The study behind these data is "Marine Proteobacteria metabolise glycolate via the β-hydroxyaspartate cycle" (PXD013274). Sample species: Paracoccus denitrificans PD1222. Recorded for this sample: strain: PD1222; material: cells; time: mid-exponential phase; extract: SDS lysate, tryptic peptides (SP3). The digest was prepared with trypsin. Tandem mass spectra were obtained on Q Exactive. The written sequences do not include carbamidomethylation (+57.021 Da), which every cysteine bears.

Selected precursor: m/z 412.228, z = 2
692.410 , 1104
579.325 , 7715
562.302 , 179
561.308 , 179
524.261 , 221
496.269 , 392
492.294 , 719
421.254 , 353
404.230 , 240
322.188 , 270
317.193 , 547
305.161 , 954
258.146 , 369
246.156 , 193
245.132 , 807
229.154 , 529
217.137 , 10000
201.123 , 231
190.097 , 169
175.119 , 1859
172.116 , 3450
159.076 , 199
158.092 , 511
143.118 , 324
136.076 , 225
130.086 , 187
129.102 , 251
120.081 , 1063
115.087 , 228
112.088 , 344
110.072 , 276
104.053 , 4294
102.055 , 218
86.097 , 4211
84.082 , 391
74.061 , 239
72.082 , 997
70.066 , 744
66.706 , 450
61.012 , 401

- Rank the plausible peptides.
  MISAVFR
Estimated confidence: very strong

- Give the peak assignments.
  [(72.08, "V immonium"), (86.10, "L/I immonium"), (104.05, "M immonium"), (112.09, "R-NH3 immonium"), (120.08, "F immonium"), (158.09, "y1-NH3"), (159.08, "int(SA)"), (175.12, "y1"), (201.12, "int(IS)"), (217.14, "a2"), (245.13, "b2"), (258.15, "int(SAV)"), (305.16, "y2-NH3"), (322.19, "y2"), (404.23, "y3-NH3"), (421.25, "y3"), (492.29, "y4"), (562.30, "y5-NH3"), (579.33, "y5"), (692.41, "y6")]

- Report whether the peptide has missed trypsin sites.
  None were missed.

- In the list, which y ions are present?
  y1, y2, y3, y4, y5 and y6.

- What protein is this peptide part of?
  Vitamin B12-dependent ribonucleotide reductase (Pden_0951, A1B0L8), residues 645 to 651.

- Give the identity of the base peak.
  m/z 217.137 represents a2, namely the first 2 residues (MI), charge 1+, minus CO.